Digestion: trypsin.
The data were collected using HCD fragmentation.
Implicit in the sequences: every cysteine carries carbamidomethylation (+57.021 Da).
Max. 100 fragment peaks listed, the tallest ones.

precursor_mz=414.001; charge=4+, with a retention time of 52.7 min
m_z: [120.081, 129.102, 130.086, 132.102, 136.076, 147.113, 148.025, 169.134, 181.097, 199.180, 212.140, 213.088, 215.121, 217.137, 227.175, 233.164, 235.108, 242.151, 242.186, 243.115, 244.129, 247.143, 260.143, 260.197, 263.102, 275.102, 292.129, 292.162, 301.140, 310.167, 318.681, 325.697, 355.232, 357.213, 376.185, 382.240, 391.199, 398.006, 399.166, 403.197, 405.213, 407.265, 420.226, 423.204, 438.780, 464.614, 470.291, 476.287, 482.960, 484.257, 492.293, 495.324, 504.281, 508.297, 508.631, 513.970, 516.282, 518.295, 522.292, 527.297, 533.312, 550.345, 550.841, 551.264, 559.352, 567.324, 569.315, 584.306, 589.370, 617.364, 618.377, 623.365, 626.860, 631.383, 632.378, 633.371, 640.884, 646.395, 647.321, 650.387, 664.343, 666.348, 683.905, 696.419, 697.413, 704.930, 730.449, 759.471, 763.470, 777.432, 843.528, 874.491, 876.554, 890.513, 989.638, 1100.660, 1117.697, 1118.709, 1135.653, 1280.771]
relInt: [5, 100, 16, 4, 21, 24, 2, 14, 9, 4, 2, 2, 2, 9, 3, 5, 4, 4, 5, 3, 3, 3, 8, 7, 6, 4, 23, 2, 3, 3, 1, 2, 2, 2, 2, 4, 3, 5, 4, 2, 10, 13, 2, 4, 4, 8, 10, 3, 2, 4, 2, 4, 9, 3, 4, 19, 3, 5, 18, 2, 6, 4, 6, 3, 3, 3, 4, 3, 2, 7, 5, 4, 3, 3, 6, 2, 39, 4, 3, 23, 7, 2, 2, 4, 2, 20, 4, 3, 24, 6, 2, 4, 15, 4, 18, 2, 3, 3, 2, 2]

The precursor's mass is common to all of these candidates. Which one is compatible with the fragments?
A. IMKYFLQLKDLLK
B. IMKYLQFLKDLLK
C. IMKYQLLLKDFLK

C, i.e. IMKYQLLLKDFLK.

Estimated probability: 99%
Annotation:
120.081	F immonium
129.102	y1-H2O
130.086	y1-NH3
136.076	Y immonium
147.113	y1
199.180	int(LL-CO)
217.137	a2
227.175	int(LL)
235.108	int(DF-CO)
242.151	int(QL)
242.186	y2-H2O
244.129	int(KD)
260.143	int(MK)
260.197	y2
263.102	int(DF)
292.129	int(YQ)
325.697	y5^2
355.232	int(QLL)
357.213	int(LKD)
376.185	int(DFL)
382.240	y6^2
391.199	int(KDF)
405.213	int(YQL)
407.265	y3
420.226	int(KYQ)
423.204	int(MKY)
438.780	y7^2
470.291	y11^3
495.324	y8^2
504.281	y4-H2O
513.970	y12^3
518.295	int(YQLL)
522.292	y4
533.312	int(KYQL)
550.345	y9-H2O^2
550.841	y9-NH3^2
551.264	int(MKYQ)
559.352	y9^2
632.378	y5-H2O
640.884	y10^2
647.321	b5-NH3
650.387	y5
664.343	b5
696.419	y11-NH3^2
704.930	y11^2
763.470	y6
777.432	b6
876.554	y7
890.513	b7
989.638	y8
1117.697	y9
1118.709	y9 iso1
1280.771	y10